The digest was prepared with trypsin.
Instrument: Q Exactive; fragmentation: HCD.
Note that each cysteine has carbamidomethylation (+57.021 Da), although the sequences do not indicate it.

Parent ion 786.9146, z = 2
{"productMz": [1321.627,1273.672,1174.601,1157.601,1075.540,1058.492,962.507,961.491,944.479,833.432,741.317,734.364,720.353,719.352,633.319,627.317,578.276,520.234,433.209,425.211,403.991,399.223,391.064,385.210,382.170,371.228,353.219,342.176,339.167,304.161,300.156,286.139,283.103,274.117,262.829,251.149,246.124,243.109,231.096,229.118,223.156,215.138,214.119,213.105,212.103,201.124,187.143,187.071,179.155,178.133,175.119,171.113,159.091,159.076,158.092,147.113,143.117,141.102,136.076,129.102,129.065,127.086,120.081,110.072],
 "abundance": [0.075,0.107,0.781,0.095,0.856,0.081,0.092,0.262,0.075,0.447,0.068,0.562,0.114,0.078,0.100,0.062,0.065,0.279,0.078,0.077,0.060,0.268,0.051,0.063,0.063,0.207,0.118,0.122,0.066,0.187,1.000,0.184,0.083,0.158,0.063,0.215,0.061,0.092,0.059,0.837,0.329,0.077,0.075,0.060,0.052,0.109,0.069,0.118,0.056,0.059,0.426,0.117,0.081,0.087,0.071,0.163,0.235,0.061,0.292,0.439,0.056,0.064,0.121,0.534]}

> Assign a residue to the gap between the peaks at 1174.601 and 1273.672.
Difference 99.071, in line with valine (V) (residue mass 99.068).

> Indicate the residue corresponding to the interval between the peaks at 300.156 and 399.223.
It works out to 99.067, which fits valine (V) (residue mass 99.068).

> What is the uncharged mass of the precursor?
(m/z − 1.00728) × 2 = 1571.815 Da.

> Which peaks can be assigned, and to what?
AV-CO internal 143.117, y1-NH3 158.092, DA-CO internal 159.076, AV internal 171.113, y1 175.119, DA internal 187.071, TI-CO internal 187.143, a2 201.124, VN internal 214.119, TI internal 215.138, b2 229.118, NQ internal 243.109, DAV internal 286.139, b3 300.156, y2 304.161, VNQ internal 342.176, a4 371.228, DAVV internal 385.210, b4 399.223, y3 433.209, y4 520.234, y5 633.319, y6 734.364, y7 833.432, y8-NH3 944.479, y8 961.491, y9 1075.540, y10 1174.601, y11 1273.672

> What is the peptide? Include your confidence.
#1 LDAVVNQVTISEER: 99%

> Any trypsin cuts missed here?
None.

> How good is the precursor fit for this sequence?
The m/z calculates to 786.9150, so the error is -0.5 ppm.

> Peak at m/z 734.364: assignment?
What appears at m/z 734.364 is y6, namely the last 6 residues (TISEER), charge 1+.

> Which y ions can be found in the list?
y1, y2, y3, y4, y5, y6, y7, y8, y9, y10 and y11.